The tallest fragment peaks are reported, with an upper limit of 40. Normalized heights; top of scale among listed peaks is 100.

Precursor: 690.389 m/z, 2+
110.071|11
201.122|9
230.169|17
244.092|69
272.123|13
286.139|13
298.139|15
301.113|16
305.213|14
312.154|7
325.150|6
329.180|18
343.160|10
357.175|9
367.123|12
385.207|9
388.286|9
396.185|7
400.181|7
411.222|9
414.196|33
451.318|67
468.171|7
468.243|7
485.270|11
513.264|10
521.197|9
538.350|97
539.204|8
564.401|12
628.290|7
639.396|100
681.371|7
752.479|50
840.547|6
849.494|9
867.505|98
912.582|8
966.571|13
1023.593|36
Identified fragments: b3 (244.092) | internal GVD (272.123) | internal GDL (286.139) | tag ion (305.213) | a4 (329.180) | internal GDLG (343.160) | b4 (357.175) | internal DLGV (385.207) | b5-H2O (396.185) | b5 (414.196) | y1 (451.318) | a6 (485.270) | b6 (513.264) | y2 (538.350) | b7 (628.290) | y3 (639.396) | y4 (752.479) | y5-H2O (849.494) | y5 (867.505) | y6 (966.571) | y7 (1023.593)
Leading candidate: AGDLGVDLTSK(tmtpro)
Match confidence: 99%
Bonds covered: 8 of 10
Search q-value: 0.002
Protein: Electron transfer flavoprotein subunit beta (Etfb, Q9DCW4)

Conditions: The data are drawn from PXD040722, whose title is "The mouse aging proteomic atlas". Species sampled: Mus musculus. Experimental condition: strain: C57BL/6J; genotype: wild type; mixed in run: ages 6, 15, 24 and 30 months. Cleaved with trypsin. The instrument was Orbitrap Fusion Lumos.